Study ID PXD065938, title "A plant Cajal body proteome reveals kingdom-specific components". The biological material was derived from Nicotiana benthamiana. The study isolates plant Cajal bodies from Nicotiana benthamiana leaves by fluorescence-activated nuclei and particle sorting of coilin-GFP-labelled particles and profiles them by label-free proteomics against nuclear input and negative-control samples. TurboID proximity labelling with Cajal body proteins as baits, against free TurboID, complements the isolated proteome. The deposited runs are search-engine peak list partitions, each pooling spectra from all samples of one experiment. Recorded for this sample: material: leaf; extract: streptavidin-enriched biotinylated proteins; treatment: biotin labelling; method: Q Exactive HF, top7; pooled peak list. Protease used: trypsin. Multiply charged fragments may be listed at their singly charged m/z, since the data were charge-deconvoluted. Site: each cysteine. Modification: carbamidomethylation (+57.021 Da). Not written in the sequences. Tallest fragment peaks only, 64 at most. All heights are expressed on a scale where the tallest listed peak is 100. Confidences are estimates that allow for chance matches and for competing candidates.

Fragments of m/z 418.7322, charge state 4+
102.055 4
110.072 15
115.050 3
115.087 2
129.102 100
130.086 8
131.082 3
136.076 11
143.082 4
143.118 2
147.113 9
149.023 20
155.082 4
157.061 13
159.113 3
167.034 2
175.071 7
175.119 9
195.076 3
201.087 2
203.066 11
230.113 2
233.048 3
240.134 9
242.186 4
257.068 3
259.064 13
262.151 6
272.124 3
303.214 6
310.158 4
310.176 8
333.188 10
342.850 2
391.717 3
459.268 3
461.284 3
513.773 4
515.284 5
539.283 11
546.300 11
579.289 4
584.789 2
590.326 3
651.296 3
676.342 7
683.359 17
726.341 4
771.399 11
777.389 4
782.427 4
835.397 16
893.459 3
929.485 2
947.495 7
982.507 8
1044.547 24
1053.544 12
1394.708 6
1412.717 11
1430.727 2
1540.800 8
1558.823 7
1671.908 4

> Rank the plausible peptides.
LKEEKPGLTHTQYK [almost certain, 99%]

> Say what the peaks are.
147.11 is y1 +K, 310.18 is y2 +Y, 539.28 is y4 +TQ, 676.34 is y5 +H, 777.39 is y6 +T, 947.50 is y8 +GL, 1044.55 is y9 +P, 1430.73 is y12 +EEK, 1558.82 is y13 +K, 242.19 is b2 +LK, 129.10 is y1-H2O, 130.09 is y1-NH3, 929.49 is y8-H2O, 513.77 is y9-H2O++, 1412.72 is y12-H2O, 1540.80 is y13-H2O, 771.40 is y13-NH3++, 1671.91 is parent, 515.28 is KEEK internal, 102.06 is E immonium, 110.07 is H immonium, 136.08 is Y immonium